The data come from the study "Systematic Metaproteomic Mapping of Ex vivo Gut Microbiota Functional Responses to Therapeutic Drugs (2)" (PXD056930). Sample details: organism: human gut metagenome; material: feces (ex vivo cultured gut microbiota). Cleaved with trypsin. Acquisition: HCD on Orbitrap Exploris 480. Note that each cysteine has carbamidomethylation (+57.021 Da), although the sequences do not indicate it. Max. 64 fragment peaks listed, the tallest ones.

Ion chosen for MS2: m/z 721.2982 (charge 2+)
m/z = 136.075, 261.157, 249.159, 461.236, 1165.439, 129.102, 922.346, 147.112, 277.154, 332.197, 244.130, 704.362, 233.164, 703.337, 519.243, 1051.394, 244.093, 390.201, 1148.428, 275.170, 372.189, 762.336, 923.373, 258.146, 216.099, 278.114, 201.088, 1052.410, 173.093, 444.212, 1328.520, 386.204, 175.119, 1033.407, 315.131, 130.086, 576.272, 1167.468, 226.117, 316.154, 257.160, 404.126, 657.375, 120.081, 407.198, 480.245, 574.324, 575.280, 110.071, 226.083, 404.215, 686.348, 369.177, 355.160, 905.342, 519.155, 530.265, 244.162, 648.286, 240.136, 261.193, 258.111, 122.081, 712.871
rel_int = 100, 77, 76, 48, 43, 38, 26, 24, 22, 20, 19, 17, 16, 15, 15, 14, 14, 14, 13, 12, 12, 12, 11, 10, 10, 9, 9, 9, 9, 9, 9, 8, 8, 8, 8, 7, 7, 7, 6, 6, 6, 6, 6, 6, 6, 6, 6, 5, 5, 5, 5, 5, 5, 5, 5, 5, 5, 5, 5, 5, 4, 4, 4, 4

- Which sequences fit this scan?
  - LYNECNEDEQK, probability 0.99

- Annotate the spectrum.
  136.075 immonium Y; 249.159 a2; 1165.439 y9; 129.102 y1-H2O; 922.346 y7; 147.112 y1; 277.154 b2; 519.243 y4; 1051.394 y8; 244.093 internal NE; 1148.428 y9-NH3; 275.170 y2; 762.336 y6; 923.373 b7; 258.146 y2-NH3; 216.099 internal NE-CO; 278.114 internal YN; 1328.520 y10; 386.204 y3-H2O; 1033.407 y8-H2O; 130.086 y1-NH3; 257.160 y2-H2O; 404.126 internal NEC; 226.083 internal NE-H2O; 404.215 y3; 905.342 b7-H2O; 648.286 y5

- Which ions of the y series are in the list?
  y1, y2, y3, y4, y5, y6, y7, y8, y9 and y10.

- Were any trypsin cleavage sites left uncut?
  Missed cleavages: none.